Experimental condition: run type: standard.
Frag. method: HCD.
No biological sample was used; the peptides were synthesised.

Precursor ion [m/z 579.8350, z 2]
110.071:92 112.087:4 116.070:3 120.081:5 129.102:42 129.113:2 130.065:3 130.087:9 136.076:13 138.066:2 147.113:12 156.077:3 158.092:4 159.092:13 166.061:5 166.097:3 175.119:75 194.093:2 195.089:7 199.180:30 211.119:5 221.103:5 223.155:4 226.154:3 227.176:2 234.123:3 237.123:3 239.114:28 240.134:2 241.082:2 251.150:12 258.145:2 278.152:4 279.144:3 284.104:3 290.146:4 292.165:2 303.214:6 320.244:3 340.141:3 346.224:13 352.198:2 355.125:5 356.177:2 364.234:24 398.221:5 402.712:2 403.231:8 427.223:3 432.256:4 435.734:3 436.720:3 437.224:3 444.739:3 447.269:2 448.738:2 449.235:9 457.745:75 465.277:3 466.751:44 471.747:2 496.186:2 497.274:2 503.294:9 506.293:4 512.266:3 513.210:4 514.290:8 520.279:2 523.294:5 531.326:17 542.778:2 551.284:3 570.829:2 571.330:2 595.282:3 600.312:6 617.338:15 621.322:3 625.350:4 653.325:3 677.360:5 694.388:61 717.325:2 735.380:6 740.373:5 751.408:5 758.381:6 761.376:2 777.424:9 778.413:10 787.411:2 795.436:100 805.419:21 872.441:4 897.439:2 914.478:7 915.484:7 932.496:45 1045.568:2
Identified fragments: {"175.119": "y1+ +R", "290.146": "y2+ +D", "403.231": "y3+ +L", "531.326": "y4+ +K", "694.388": "y5+ +Y", "795.436": "y6+ +T", "398.221": "y6++", "932.496": "y7+ +H", "466.751": "y7++", "523.294": "y8++ +I", "227.176": "b2+ +LI", "364.234": "b3+ +H", "465.277": "b4+ +T", "158.092": "y1-NH3+", "677.360": "y5-NH3+", "777.424": "y6-H2O+", "778.413": "y6-NH3+", "914.478": "y7-H2O+", "457.745": "y7-H2O++", "346.224": "b3-H2O+", "447.269": "b4-H2O+", "199.180": "a2+", "570.829": "parent-H2O++", "211.119": "int(HT-CO)", "221.103": "int(HT-H2O)", "223.155": "int(IH-CO)", "239.114": "int(HT)", "251.150": "int(IH)", "292.165": "int(YK)", "352.198": "int(IHT)", "520.279": "int(YKLD)", "110.071": "immonium H", "112.087": "immonium R-NH3", "129.113": "immonium R", "136.076": "immonium Y", "571.330": "parent-H2O++ iso1", "915.484": "y7-H2O+ iso1"}
Peptide: LIHTYKLDR
How sure: confident
Modified residues: none; Molecular formula: C53H87N15O14; Theoretical neutral mass: 1157.6557 Da; Precursor mass error: -0.2 ppm; Matched intensity: 70%; Bond coverage: 8 of 8; Measured neutral mass: 1157.655 Da; Order taken from the database: none